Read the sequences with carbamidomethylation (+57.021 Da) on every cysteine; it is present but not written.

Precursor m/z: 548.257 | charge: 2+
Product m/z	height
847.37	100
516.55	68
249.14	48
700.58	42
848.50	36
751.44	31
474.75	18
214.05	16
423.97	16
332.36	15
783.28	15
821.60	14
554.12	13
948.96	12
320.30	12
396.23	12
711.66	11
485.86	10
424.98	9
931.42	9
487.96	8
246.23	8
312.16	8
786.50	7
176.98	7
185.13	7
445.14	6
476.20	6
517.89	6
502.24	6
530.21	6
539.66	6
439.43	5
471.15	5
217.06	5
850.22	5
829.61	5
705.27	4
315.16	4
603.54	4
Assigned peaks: 246.23 -> y2; 249.14 -> b2; 396.23 -> b3; 603.54 -> y5; 700.58 -> y6; 751.44 -> b6; 829.61 -> y7-H2O; 847.37 -> y7; 848.50 -> y7 iso1; 850.22 -> b7; 931.42 -> b8-H2O
Assignment: TM(ox)M(ox)PEEVVK
Confidence in the match: very strong
Modifications: oxidation on M2 and oxidation on M3 | Theoretical neutral mass: 1094.4988 Da | Matched intensity: 48% | Bonds covered: 5 of 8 | Precursor neutral mass: 1094.499 Da | Order not shown by the fragments: T1-M2, V8-K9

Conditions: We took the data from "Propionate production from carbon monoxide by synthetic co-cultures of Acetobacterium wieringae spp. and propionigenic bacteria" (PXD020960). The study covers Acetobacterium wieringae and Anaerotignum neopropionicum DSM 3847. Protease for the digest: trypsin. Spectra were recorded on LTQ Orbitrap using CID fragmentation. Low-resolution MS/MS; allow 0.5 m/z on fragment masses.